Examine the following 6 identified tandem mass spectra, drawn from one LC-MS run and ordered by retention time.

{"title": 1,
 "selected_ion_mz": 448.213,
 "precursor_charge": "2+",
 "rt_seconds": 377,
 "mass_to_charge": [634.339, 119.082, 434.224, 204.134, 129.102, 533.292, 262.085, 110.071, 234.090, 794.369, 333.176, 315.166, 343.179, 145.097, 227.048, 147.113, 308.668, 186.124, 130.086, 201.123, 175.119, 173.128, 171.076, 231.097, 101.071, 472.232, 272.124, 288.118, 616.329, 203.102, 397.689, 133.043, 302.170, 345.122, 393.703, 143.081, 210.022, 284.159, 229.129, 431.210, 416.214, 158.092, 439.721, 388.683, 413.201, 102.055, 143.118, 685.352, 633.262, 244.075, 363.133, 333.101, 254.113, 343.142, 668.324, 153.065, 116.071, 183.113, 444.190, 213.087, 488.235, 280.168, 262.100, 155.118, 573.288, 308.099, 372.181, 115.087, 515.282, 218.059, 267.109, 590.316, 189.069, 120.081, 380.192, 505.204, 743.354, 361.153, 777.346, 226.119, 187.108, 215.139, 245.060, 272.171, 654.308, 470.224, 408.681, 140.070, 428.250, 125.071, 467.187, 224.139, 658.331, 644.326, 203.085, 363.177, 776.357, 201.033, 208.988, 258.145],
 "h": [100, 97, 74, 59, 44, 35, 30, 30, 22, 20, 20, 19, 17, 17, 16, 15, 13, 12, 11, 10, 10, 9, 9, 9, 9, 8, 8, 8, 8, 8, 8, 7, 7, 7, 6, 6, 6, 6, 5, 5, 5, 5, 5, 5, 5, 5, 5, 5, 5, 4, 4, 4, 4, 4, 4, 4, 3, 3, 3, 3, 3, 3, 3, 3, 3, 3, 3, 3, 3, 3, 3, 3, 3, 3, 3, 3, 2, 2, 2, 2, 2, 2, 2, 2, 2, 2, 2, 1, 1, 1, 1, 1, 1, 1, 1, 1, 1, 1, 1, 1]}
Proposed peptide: TC[Carbamidomethyl]TVTEGK
ID confidence: 99%
Explained intensity: 63%
Protein match: Obscurin (OBSCN, Q5VST9)
Residues: 246-253
Matched peaks: immonium E at 102.06, y1-H2O+ at 129.10, y1-NH3+ at 130.09, immonium C(cam) at 133.04, y1+ at 147.11, TV-CO internal at 173.13, TV-H2O internal at 183.11, y2-H2O+ at 186.12, y2-NH3+ at 187.11, TV internal at 201.12, TE-CO internal at 203.10, y2+ at 204.13, TE-H2O internal at 213.09, TE internal at 231.10, a2+ at 234.09, b2-H2O+ at 244.08, y5-H2O++ at 258.15, b2+ at 262.09, TVT-H2O internal at 284.16, TEG internal at 288.12, TVT internal at 302.17, y6-H2O++ at 308.67, y3-H2O+ at 315.17, y3+ at 333.18, C[Carbamidomethyl]TV-H2O internal at 343.14, b3-H2O+ at 345.12, C[Carbamidomethyl]TV internal at 361.15, b3+ at 363.13, y7-H2O++ at 388.68, y7++ at 397.69, y4-H2O+ at 416.21, TVTE internal at 431.21, y4+ at 434.22, b4-H2O+ at 444.19, y5-H2O+ at 515.28, y5+ at 533.29, y6-H2O+ at 616.33, y6+ at 634.34, y7-H2O+ at 776.36, y7-NH3+ at 777.35, y7+ at 794.37

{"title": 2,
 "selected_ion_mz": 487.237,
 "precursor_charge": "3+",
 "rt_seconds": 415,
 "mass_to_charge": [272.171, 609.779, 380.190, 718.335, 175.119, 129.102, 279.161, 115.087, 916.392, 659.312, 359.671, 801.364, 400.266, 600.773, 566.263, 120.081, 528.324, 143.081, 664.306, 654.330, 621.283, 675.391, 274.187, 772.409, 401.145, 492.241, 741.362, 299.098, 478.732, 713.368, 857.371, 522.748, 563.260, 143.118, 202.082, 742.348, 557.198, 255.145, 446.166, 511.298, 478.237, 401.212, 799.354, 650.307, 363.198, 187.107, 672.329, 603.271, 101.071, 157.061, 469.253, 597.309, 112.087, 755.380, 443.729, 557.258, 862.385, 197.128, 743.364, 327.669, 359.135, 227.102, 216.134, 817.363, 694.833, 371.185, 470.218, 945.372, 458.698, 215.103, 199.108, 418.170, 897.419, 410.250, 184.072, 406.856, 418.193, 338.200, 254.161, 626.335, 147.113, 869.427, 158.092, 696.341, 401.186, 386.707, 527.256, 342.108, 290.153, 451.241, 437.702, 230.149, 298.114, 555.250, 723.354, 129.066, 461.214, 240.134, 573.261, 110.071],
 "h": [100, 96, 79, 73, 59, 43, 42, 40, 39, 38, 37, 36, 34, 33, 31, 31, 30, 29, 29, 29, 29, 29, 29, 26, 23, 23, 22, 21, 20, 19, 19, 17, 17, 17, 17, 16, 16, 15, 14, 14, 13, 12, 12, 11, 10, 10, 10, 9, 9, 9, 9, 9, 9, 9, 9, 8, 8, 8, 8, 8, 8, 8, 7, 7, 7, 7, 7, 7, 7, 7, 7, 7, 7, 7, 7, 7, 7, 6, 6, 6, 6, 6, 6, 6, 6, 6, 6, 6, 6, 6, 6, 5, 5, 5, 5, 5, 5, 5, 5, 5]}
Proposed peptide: AAVSSKDHTC[Carbamidomethyl]EVR
ID confidence: 99%
Explained intensity: 32%
Protein match: Cardiomyopathy-associated protein 5 (CMYA5, Q8N3K9)
Residues: 1931-1943
Matched peaks: immonium H at 110.07, immonium R-NH3 at 112.09, a2+ at 115.09, b2+ at 143.08, y1-NH3+ at 158.09, y1+ at 175.12, y2+ at 274.19, y6++ at 401.19, y10+++ at 406.86, SSKD internal at 418.19, y7++ at 458.70, y8++ at 522.75, y9-H2O++ at 557.26, y4+ at 563.26, y9++ at 566.26, y10-H2O++ at 600.77, y10++ at 609.78, y11-H2O++ at 650.31, y11++ at 659.31, y5+ at 664.31, y12++ at 694.83, y6+ at 801.36, y7+ at 916.39

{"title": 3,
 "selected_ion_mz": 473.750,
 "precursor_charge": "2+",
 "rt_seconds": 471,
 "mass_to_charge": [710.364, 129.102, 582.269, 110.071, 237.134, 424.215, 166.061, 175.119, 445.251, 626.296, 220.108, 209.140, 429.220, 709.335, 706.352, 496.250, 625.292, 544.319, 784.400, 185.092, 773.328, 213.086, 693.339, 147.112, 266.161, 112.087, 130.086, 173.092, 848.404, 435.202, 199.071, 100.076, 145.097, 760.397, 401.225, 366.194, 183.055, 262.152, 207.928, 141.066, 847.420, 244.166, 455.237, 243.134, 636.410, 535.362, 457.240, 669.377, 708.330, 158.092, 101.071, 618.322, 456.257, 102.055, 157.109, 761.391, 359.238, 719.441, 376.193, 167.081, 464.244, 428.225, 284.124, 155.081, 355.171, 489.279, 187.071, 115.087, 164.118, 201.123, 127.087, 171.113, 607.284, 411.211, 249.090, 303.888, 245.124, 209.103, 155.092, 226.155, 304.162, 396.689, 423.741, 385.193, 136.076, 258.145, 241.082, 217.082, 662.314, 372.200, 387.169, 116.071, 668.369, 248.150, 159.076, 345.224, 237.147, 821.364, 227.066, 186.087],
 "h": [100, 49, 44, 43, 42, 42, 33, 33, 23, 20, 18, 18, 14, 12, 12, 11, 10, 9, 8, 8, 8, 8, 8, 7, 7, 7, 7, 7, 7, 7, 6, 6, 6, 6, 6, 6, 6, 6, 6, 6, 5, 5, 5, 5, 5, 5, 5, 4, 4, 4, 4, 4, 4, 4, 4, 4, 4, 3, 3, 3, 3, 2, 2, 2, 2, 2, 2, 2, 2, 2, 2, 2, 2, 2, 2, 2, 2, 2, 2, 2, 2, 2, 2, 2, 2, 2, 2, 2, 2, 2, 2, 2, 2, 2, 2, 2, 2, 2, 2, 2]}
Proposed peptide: VHKFMER
ID confidence: 99%
Explained intensity: 44%
Protein match: Methylmalonyl-CoA mutase, mitochondrial (MMUT, P22033)
Residues: 604-610
Matched peaks: immonium E at 102.06, immonium H at 110.07, immonium R-NH3 at 112.09, y1-H2O+ at 157.11, y1-NH3+ at 158.09, y1+ at 175.12, a2+ at 209.14, b2+ at 237.13, HK internal at 266.16, y2+ at 304.16, y6++ at 424.22, y3+ at 435.20, y4+ at 582.27, y5-NH3+ at 693.34, y5+ at 710.36, y6+ at 847.42

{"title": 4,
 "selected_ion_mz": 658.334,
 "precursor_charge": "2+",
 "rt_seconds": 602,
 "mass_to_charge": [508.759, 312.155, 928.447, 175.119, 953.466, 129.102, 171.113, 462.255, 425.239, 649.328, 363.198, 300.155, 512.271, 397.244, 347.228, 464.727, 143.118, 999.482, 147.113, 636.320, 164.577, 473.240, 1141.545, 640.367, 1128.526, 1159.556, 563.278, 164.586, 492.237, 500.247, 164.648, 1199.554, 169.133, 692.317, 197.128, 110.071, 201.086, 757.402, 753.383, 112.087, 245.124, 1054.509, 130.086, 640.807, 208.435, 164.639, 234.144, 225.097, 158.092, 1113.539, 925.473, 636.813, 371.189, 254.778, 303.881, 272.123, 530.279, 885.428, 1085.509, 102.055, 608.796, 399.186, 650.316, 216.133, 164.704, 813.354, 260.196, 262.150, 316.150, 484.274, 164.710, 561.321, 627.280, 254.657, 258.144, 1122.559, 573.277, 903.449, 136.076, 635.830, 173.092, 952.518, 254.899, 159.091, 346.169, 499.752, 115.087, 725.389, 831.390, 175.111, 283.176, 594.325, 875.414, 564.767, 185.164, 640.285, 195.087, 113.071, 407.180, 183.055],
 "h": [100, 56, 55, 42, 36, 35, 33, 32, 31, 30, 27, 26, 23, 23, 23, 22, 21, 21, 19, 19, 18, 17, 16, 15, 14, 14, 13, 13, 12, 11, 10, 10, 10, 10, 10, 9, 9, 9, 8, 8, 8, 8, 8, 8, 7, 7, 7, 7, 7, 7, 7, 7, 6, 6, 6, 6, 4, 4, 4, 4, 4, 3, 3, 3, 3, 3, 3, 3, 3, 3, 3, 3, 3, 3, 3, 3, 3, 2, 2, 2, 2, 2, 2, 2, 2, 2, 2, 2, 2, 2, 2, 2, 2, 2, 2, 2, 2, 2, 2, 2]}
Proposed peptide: VAEAPREAETSR
ID confidence: 99%
Explained intensity: 53%
Protein match: Armadillo repeat-containing X-linked protein 2 (ARMCX2, Q7L311)
Residues: 163-174
Matched peaks: immonium E at 102.06, immonium R-NH3 at 112.09, a2+ at 143.12, y1-NH3+ at 158.09, b2+ at 171.11, AE-CO internal at 173.09, y1+ at 175.12, AE internal at 201.09, y2-NH3+ at 245.12, y2+ at 262.15, AEA internal at 272.12, b3+ at 300.16, y3-NH3+ at 346.17, y3+ at 363.20, b4+ at 371.19, y8-NH3++ at 464.73, y8++ at 473.24, y4+ at 492.24, y9-H2O++ at 499.75, y9-NH3++ at 500.25, y9++ at 508.76, y5+ at 563.28, y10-NH3++ at 564.77, y10++ at 573.28, y11++ at 608.80, parent-H2O++ at 649.33, y6+ at 692.32, a7+ at 725.39, b7+ at 753.38, y7-NH3+ at 831.39, a9+ at 925.47, y8-NH3+ at 928.45, b9+ at 953.47, y9-NH3+ at 999.48, b10+ at 1054.51, y10-NH3+ at 1128.53, b11+ at 1141.55, y11-NH3+ at 1199.55

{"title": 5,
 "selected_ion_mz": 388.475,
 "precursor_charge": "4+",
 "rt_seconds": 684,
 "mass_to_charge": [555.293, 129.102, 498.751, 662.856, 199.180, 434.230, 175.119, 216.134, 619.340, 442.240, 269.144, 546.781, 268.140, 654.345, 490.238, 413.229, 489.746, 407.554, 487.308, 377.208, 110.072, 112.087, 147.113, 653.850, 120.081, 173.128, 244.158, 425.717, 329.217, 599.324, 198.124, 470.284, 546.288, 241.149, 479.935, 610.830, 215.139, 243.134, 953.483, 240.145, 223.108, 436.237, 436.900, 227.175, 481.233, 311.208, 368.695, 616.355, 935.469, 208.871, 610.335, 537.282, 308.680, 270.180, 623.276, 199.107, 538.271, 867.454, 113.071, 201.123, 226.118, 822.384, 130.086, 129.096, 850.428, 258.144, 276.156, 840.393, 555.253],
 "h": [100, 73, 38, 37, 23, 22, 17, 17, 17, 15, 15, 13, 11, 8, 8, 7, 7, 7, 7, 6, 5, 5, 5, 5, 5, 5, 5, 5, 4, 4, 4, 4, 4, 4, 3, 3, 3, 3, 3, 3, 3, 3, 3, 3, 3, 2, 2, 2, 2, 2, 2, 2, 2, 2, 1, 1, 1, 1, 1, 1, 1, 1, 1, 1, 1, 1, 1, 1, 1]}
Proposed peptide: IISKIENHEGVRR
ID confidence: 99%
Explained intensity: 74%
Protein match: Pyruvate kinase PKM (PKM, P14618)
Residues: 267-279
Matched peaks: immonium H at 110.07, immonium R-NH3 at 112.09, IS-CO internal at 173.13, y1+ at 175.12, SK-H2O internal at 198.12, a2+ at 199.18, IS internal at 201.12, IE-CO internal at 215.14, SK internal at 216.13, b2+ at 227.18, IE internal at 243.13, y4++ at 244.16, y5++ at 308.68, ISK-H2O internal at 311.21, ISK internal at 329.22, y6-NH3++ at 368.70, y6++ at 377.21, b11+++ at 407.55, y10+++ at 413.23, y7-NH3++ at 425.72, y7++ at 434.23, y11+++ at 442.24, y4-NH3+ at 470.28, y12+++ at 479.94, y4+ at 487.31, y8-H2O++ at 489.75, y8-NH3++ at 490.24, y8++ at 498.75, y9-H2O++ at 546.29, y9-NH3++ at 546.78, y9++ at 555.29, y5-NH3+ at 599.32, y10-H2O++ at 610.34, b11++ at 610.83, y5+ at 616.36, y10++ at 619.34, y11-H2O++ at 653.85, y11-NH3++ at 654.35, y11++ at 662.86, y7-NH3+ at 850.43, y7+ at 867.45

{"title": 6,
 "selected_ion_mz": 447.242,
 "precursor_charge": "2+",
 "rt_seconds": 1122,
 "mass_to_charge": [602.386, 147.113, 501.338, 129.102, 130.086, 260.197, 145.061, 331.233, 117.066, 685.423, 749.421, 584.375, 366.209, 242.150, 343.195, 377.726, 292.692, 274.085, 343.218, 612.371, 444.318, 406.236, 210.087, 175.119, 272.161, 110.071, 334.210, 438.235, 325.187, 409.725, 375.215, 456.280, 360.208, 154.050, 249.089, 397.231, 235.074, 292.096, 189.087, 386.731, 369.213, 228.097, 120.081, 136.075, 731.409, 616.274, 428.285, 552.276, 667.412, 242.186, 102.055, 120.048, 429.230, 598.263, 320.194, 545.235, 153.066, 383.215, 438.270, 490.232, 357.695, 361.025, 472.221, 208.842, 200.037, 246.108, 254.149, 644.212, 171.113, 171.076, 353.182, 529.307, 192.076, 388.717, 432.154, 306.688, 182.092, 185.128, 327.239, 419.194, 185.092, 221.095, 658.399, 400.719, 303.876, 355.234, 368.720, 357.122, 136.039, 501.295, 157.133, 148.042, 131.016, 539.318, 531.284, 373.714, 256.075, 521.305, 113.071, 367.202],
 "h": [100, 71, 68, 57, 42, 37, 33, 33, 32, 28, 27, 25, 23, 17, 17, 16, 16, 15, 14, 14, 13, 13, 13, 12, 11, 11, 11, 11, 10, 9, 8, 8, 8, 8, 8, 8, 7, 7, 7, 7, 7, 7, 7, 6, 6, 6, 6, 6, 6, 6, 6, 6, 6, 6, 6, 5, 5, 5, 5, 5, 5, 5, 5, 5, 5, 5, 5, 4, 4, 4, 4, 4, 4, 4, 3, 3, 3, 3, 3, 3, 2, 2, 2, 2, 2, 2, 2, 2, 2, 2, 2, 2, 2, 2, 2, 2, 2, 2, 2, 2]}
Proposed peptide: GSM[Oxidation]TGLALK
ID confidence: 99%
Explained intensity: 70%
Protein match: Matrilin-2 (MATN2, O00339)
Residues: 731-739
Matched peaks: a2+ at 117.07, y1-H2O+ at 129.10, y1-NH3+ at 130.09, b2+ at 145.06, y1+ at 147.11, LA-CO internal at 157.13, GL internal at 171.11, LA internal at 185.13, M[Oxidation]T-CO internal at 221.10, b3-CH4SO+ at 228.10, SM[Oxidation] internal at 235.07, GLA internal at 242.15, y2-H2O+ at 242.19, M[Oxidation]T internal at 249.09, TGL-H2O internal at 254.15, y2+ at 260.20, TGL internal at 272.16, b3-H2O+ at 274.09, b3+ at 292.10, y6-H2O++ at 292.69, y3+ at 331.23, TGLA internal at 343.20, y7-CH4SO++ at 343.22, GLAL internal at 355.23, y7-H2O++ at 366.21, y7++ at 375.22, y8-H2O++ at 409.73, M[Oxidation]TGL internal at 419.19, b5-H2O+ at 432.15, parent-H2O++ at 438.24, y4+ at 444.32, y5+ at 501.34, b6-H2O+ at 545.24, y6-H2O+ at 584.38, y6+ at 602.39, b7-H2O+ at 616.27, y7-CH4SO+ at 685.42, y7-H2O+ at 731.41, y7+ at 749.42

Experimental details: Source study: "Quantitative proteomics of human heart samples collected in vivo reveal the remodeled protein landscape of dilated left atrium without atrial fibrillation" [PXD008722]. Sample origin: Homo sapiens. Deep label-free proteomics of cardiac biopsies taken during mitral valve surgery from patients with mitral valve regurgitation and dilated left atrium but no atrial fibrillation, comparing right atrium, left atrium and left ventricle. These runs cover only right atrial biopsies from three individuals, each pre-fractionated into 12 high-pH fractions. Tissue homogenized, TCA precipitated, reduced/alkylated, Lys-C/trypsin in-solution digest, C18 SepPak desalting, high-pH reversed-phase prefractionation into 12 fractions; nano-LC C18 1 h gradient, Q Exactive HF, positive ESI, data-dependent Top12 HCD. Sample details: material: right atrium biopsy; clinical group: mitral valve regurgitation; fraction: 2. Peptides were produced with trypsin as the protease. Fragmented by HCD.